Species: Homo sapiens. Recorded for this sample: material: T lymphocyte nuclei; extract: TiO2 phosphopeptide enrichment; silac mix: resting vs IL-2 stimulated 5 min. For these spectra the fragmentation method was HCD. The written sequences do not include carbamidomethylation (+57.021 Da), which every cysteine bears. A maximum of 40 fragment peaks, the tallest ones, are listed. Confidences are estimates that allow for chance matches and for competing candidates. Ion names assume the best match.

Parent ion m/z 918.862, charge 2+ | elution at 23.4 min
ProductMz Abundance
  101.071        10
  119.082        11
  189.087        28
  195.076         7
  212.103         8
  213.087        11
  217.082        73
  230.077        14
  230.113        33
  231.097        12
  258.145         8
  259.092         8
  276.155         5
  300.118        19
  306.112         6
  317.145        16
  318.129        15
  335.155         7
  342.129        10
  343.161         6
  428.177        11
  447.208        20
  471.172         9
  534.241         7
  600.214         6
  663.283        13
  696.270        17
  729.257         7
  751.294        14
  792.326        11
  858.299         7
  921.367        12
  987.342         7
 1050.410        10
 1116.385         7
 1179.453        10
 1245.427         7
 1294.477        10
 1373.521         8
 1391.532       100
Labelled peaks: 276.155: y2 +EK, 534.241: y4 +EE, 663.283: y5 +E, 792.326: y6 +E, 921.367: y7 +E, 1050.410: y8 +E, 1179.453: y9 +E, 1294.477: y10 +D, 1391.532: y11 +P, 696.270: y11++, 217.082: b2 +SE, 318.129: b3 +T, 258.145: y2-H2O, 1373.521: y11-H2O, 751.294: y12-H2O++, 300.118: b3-H2O, 428.177: b4-H2O, 189.087: a2, 212.103: internal-TQ-H2O, 213.087: internal-PD, 230.113: internal-TQ, 231.097: internal-ET, 259.092: internal-EE, 342.129: internal-PDE, 471.172: internal-PDEE, 600.214: internal-PDEEE, 729.257: internal-PDEEEE, 101.071: Imm-Q
Match: SETQPDEEEEEEEEK, very high, 99%
Modifications: none
Protein match: Telomeric repeat-binding factor 2-interacting protein 1 (TERF2IP, Q9NYB0)
Organism: Homo sapiens